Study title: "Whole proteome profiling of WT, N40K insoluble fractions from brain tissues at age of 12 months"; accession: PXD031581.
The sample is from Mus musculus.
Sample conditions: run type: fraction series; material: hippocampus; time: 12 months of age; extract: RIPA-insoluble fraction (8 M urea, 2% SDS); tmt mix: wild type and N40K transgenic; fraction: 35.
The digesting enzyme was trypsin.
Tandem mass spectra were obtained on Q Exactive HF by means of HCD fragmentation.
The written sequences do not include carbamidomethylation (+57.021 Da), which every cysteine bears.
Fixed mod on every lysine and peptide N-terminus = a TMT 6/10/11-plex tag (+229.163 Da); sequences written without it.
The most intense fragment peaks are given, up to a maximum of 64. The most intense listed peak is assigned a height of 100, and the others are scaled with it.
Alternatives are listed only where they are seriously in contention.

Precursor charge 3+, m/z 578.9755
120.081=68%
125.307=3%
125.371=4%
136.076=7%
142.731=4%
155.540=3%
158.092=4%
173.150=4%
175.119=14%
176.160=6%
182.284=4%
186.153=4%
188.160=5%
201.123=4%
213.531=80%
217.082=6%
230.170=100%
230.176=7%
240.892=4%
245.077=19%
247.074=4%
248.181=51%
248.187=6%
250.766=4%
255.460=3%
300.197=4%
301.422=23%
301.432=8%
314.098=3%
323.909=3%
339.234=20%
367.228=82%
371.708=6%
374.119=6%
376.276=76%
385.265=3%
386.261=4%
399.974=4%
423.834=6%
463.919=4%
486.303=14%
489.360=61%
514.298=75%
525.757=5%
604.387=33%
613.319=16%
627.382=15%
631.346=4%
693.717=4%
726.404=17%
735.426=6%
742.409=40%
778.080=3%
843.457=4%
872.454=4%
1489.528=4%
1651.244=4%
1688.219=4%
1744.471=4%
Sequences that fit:
  HFIDEEMDIK - 0.99
Formula: C72[13C]8H125N15[15N]2O23S
Calculated monoisotopic mass: 1733.9064 Da
Precursor error: -1.0 ppm
Bond coverage: 8 of 9
Protein match: Ubiquitin thioesterase OTUB2 (Otub2, Q9CQX0)
Protein's organism: Mus musculus
Measured neutral mass: 1733.905 Da
Fragment assignments:
- intact tag, 230.170
- b1, 367.228
- y1, 376.276
- b2, 514.298
- imm. F, 120.081
- y2, 489.360
- b4, 742.409
- y3, 604.387
- a1, 339.234
- internal-DE, 245.077
- b3, 627.382
- a2, 486.303
- internal-DEE, 374.119
- y4, 735.426
- b4^2, 371.708
- internal-DE-28, 217.082
- internal-MD, 247.074